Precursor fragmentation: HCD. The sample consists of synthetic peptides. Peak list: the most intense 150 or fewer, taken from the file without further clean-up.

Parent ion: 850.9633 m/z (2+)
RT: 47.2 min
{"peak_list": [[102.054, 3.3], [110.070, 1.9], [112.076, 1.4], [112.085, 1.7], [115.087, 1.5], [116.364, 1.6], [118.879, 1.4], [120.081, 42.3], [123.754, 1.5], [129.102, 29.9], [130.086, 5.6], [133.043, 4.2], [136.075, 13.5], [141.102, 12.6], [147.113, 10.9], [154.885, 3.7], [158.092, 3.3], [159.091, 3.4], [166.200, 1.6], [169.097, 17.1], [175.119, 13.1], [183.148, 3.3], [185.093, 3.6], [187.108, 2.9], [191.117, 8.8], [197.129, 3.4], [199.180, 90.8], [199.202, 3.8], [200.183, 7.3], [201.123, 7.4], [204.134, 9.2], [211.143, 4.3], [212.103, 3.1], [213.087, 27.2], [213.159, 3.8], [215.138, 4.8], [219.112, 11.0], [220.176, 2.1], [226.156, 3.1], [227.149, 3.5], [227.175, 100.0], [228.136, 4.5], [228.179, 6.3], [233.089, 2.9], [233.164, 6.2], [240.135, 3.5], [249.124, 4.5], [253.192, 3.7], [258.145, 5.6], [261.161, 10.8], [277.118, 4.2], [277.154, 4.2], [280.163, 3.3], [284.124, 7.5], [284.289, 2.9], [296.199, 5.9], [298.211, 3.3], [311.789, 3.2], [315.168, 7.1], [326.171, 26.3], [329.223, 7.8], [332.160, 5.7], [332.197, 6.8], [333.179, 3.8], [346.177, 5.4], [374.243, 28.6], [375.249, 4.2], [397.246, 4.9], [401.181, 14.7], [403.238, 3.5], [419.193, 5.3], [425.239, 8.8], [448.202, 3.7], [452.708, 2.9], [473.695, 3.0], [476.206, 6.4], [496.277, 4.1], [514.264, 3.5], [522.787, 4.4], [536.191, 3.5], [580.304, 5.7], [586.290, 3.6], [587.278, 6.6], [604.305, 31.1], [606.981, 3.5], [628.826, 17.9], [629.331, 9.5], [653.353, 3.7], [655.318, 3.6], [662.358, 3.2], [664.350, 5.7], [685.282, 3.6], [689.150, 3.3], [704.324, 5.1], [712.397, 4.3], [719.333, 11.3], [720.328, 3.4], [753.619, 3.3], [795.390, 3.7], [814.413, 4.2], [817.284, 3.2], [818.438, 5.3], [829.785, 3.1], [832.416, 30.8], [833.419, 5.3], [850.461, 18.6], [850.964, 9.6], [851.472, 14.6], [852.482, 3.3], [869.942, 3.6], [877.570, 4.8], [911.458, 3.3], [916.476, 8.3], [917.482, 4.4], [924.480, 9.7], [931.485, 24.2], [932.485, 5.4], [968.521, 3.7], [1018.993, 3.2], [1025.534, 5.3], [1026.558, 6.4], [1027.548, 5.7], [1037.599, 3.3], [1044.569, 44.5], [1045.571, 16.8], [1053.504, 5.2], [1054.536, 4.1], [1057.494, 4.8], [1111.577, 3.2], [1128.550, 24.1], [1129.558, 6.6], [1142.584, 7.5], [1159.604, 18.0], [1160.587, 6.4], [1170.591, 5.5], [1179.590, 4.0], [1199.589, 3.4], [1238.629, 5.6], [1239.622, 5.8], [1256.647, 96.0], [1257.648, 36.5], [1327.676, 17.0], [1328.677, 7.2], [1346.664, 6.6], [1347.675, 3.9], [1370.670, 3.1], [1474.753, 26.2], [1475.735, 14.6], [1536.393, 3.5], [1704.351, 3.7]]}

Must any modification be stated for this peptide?
No, nothing to report.

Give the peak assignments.
y1+ +K 147.113
y2+ +G 204.134
y3+ +E 333.179
y4+ +D 448.202
y5+ +R 604.305
y6+ +D 719.333
y7+ +L 832.416
y8+ +V 931.485
y9+ +L 1044.569
y9++ 522.787
y10+ +D 1159.604
y10++ 580.304
y11+ +P 1256.647
y11++ 628.826
y12+ +A 1327.676
y12++ 664.350
y13+ +F 1474.753
b2+ +LI 227.175
b3+ +F 374.243
y1-H2O+ 129.102
y1-NH3+ 130.086
y2-NH3+ 187.108
y3-H2O+ 315.168
y5-H2O+ 586.290
y5-NH3+ 587.278
y7-H2O+ 814.413
y9-H2O+ 1026.558
y9-NH3+ 1027.548
y11-H2O+ 1238.629
y11-NH3+ 1239.622
a2+ 199.180
prec++ 850.964
int(AP-CO) 141.102
int(AP) 169.097
int(PD-CO) 185.093
int(FA-CO) 191.117
int(PD) 213.087
int(LV) 213.159
int(FA) 219.112
int(IF-CO) 233.164
int(IF) 261.161
int(APD) 284.124
int(PDL) 326.171
int(IFA) 332.197
int(RDE) 401.181
int(PDLV) 425.239
int(PDLVLD) 653.353
imm(E) 102.054
imm(F) 120.081
a2+ isotope 200.183
b2+ isotope 228.179
b3+ isotope 375.249
y11++ isotope 629.331
y7+ isotope 833.419
prec++ isotope 851.472
y8+ isotope 932.485
y9+ isotope 1045.571
y11+ isotope 1257.648
y12+ isotope 1328.677

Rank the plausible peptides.
  LIFAPDLVLDRDEGK, probability 99%

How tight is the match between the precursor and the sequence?
We calculate m/z 850.9645, so the error is -1.4 ppm.